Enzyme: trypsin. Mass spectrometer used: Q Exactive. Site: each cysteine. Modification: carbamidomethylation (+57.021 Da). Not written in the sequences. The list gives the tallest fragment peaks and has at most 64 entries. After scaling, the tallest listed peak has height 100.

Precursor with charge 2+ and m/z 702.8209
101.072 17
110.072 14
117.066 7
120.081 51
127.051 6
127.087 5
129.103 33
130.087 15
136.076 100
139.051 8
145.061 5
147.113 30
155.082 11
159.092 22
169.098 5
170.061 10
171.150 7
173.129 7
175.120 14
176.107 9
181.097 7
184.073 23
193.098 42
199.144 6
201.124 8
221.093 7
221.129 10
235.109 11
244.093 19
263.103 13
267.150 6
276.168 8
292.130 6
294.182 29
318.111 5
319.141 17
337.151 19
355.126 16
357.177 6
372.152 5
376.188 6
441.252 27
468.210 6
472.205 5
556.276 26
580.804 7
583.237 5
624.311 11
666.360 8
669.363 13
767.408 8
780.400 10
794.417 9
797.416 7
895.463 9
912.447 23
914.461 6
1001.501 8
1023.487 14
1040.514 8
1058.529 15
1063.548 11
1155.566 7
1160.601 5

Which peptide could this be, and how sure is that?
GSGYQDQIDFFK
Conf.: 90%

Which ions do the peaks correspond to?
101.072 Imm-Q
117.066 a2
120.081 Imm-F
127.051 b2-H2O
129.103 y1-H2O
130.087 y1-NH3
136.076 Imm-Y
145.061 b2
147.113 y1
184.073 b3-H2O
193.098 internal GY-CO
221.093 internal GY
235.109 internal DF-CO
244.093 internal QD
263.103 internal DF
292.130 internal YQ
294.182 y2
357.177 internal DQI
372.152 internal QDQ
376.188 internal IDF
441.252 y3
472.205 internal DQID
556.276 y4
669.363 y5
780.400 y6-NH3
797.416 y6
912.447 y7
1023.487 y8-NH3
1040.514 y8